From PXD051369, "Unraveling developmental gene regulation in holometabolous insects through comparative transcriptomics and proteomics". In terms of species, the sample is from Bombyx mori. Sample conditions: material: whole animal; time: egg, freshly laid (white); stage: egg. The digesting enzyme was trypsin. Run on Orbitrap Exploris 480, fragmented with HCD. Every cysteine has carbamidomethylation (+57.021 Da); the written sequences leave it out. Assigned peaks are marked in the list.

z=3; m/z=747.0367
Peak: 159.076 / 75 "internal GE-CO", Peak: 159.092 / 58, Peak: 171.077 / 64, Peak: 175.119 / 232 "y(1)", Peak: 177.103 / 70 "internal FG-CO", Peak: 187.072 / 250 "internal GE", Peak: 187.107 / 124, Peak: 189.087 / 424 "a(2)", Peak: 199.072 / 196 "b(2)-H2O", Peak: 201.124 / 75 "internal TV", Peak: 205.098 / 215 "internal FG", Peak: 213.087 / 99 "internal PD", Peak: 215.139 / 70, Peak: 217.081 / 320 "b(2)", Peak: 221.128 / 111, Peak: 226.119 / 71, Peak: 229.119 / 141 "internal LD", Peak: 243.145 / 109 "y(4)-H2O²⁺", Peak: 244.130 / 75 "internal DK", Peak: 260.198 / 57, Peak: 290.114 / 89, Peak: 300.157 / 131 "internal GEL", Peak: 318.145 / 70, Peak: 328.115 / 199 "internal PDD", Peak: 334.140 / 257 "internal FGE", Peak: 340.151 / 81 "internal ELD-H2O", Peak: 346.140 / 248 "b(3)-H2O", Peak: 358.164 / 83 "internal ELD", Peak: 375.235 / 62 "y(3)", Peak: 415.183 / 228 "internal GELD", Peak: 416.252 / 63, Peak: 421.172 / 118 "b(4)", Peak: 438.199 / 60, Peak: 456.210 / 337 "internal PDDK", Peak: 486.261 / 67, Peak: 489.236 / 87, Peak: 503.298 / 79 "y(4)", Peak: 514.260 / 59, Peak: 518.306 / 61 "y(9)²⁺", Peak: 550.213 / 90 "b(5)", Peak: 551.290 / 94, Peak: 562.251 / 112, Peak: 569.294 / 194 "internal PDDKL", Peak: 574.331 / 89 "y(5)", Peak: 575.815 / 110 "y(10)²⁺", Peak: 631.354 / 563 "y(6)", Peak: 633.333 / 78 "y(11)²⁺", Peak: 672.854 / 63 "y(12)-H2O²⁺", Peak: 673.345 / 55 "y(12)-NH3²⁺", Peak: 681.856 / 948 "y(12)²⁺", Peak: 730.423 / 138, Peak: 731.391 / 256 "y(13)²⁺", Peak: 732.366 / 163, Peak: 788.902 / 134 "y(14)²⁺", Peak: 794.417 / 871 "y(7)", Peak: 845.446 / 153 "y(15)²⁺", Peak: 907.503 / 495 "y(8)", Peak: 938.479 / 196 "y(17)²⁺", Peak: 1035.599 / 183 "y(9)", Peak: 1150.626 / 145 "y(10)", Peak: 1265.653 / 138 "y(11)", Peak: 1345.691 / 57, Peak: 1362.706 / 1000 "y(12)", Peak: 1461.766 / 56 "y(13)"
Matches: {"DTFGELDVPDDKLYGAQTVR": "99%"}
Mods: none
Formula: C98H151N25O35
Monoisotopic mass: 2238.0804 Da
Intensity explained: 86%
Backbone bonds with an ion: 17 of 19
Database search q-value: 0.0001
Measured neutral mass: 2238.088 Da
Order not fixed by the main ion series: D1-T2, T18-V19